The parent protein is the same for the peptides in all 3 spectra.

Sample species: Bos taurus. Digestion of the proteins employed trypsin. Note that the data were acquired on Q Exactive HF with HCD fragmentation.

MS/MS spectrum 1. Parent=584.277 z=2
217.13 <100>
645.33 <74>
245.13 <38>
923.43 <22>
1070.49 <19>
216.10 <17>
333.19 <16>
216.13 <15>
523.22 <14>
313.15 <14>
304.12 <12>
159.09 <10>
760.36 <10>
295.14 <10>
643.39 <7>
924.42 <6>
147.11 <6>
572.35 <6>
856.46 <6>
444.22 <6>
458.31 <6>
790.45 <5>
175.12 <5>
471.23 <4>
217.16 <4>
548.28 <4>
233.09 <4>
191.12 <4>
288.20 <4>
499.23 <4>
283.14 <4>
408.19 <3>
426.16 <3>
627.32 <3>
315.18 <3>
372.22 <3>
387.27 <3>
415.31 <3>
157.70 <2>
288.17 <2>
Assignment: PFYDPSQWK
Probability correct: 99%
Fragment matches:
147.11 y(1)
333.19 y(2)
548.28 y(4)
645.33 y(5)
760.36 y(6)
923.43 y(7)
1070.49 y(8)
245.13 b(2)
408.19 b(3)
523.22 b(4)
315.18 y(2)-H2O
444.22 y(3)-NH3
627.32 y(5)-H2O
217.13 a(2)
295.14 internal PSQ-H2O
313.15 internal PSQ
426.16 internal FYD
499.23 internal PSQW
159.09 Imm-W

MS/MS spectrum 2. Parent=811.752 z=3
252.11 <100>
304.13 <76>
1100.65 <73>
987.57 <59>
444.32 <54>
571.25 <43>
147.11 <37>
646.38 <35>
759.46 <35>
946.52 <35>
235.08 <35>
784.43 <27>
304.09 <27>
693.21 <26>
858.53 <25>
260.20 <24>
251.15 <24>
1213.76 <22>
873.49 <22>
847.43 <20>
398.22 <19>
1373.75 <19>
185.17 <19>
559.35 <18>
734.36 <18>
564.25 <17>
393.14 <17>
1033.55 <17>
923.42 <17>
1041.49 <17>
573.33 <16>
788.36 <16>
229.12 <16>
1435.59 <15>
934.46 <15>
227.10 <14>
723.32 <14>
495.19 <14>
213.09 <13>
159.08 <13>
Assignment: NHNEEVVTHC[+57.0215]IIEVLSN[+0.9840]ALLK
Probability correct: 99%
Fragment matches:
147.11 y(1)
260.20 y(2)
444.32 y(4)
559.35 y(5)
646.38 y(6)
759.46 y(7)
858.53 y(8)
987.57 y(9)
1100.65 y(10)
1213.76 y(11)
1373.75 y(12)
252.11 b(2)
495.19 b(4)
923.42 b(8)
788.36 b(13)(2+)
235.08 b(2)-NH3
229.12 internal EV

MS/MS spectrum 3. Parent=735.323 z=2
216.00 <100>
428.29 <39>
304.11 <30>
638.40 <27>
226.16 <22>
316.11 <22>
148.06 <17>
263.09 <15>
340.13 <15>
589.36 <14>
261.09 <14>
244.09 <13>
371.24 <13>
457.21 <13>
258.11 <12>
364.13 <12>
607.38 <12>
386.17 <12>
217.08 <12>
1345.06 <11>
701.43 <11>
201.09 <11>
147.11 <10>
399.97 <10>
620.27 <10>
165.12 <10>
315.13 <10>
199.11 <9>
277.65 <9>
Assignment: GGEAAAYSTLGQTDE
Probability correct: 99%
Fragment matches:
148.06 y(1)
263.09 y(2)
364.13 y(3)
244.09 b(3)
315.13 b(4)
386.17 b(5)
457.21 b(6)
620.27 b(7)

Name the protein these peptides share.
Secretogranin-1 (CHGB, P23389).

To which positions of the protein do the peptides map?
NHNEEVVTHCIIEVLSNALLK (27-47), GGEAAAYSTLGQTDE (394-408), PFYDPSQWK (493-501).

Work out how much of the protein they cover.
Residues covered: 45; residues in the protein: 646; coverage: 7%.